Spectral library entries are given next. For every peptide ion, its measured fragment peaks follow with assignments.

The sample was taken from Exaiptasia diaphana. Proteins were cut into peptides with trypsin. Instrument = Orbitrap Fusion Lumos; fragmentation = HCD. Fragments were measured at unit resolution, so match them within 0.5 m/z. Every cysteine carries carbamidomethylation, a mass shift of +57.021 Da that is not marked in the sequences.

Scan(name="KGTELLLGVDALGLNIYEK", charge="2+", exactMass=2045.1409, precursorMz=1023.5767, productMz=np.array([120.1, 129.2, 130.1, 136.1, 147.1, 159.0, 228.3, 258.2, 270.2, 276.2, 285.2, 398.2, 439.2, 440.3, 501.4, 529.3, 552.4, 614.5, 627.4, 642.4, 643.4, 666.4, 755.5, 756.5, 836.5, 837.5, 911.6, 1014.9, 1020.6, 1026.6, 1097.6, 1135.7, 1210.7, 1267.7, 1268.7, 1276.6, 1291.7, 1292.7, 1404.8, 1405.8]), rel=np.array([41, 83, 39, 47, 42, 34, 42, 41, 35, 42, 34, 39, 99, 36, 40, 57, 39, 45, 36, 94, 43, 63, 76, 52, 79, 39, 45, 49, 43, 42, 47, 52, 43, 36, 34, 34, 100, 72, 57, 37]), ann=["", "y1-H2O", "", "imm(Y)", "y1", "", "", "", "b3-NH3", "y2", "", "b4-H2O", "y3", "y3 isotope", "a5", "b5", "y4", "a6", "", "b6", "b6 isotope", "y5", "b7", "", "y7", "y7 isotope", "b9", "p-H2O 2+", "y9", "b10", "b11", "y10", "b12", "b13", "b13 isotope", "", "y12", "y12 isotope", "y13", "y13 isotope"])
Confidence: confident

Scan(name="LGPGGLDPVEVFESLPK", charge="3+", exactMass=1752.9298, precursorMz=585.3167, productMz=np.array([120.2, 129.1, 130.1, 136.1, 147.2, 169.1, 173.2, 185.1, 199.2, 201.1, 229.2, 244.2, 245.1, 357.2, 440.3, 441.5, 444.3, 472.3, 495.4, 511.5, 557.3, 558.4, 564.4, 567.2, 568.3, 571.5, 573.3, 575.6, 576.6, 610.4, 707.5, 720.4, 721.4, 771.5, 806.4, 819.6, 820.5, 935.5, 948.5, 949.5]), rel=np.array([100, 42, 41, 48, 36, 28, 26, 28, 30, 36, 28, 71, 28, 32, 35, 26, 38, 29, 25, 28, 40, 26, 25, 59, 51, 27, 34, 31, 38, 46, 29, 60, 31, 28, 26, 42, 33, 28, 53, 29]), ann=["imm(F)", "y1-H2O", "", "", "y1", "", "", "", "", "", "", "y2", "", "y3", "", "", "y4", "", "b6", "", "", "", "", "", "", "", "y5", "", "", "b7", "b8", "y6", "y6 isotope", "", "b9", "y7", "", "b10", "y8", "y8 isotope"])
Confidence: confident